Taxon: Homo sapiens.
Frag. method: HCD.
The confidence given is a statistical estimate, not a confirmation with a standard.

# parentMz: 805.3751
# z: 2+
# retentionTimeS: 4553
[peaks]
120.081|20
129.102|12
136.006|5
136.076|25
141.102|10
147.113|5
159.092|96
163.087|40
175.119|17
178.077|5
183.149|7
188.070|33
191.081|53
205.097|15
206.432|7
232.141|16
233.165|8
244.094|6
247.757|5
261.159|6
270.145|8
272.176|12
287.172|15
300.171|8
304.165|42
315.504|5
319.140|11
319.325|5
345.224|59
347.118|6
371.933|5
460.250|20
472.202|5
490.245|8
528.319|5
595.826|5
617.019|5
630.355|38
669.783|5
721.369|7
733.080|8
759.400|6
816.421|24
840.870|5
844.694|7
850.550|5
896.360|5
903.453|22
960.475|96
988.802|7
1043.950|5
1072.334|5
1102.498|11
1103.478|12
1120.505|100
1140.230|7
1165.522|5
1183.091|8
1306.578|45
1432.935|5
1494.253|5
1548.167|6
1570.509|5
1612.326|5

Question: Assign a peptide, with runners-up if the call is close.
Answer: [Carbamyl]-FLWC[Carbamidomethyl]GSGEGLDLGR
Estimated confidence: 99%

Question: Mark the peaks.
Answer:
175.119: y1
232.141: y2
345.224: y3
460.250: y4
630.355: y6
759.400: y7
816.421: y8
903.453: y9
960.475: y10
1120.505: y11
1306.578: y12
191.081: b1
304.165: b2
490.245: b3
1102.498: y11-H2O
1103.478: y11-NH3
163.087: a1
244.094: int. GEG
272.176: int. LW-CO
300.171: int. LW
347.118: int. WC[Carbamidomethyl]
120.081: Imm-F
159.092: Imm-W

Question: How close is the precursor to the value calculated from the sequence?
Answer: The mass error is +0.1 ppm, as the calculated m/z is 805.3750.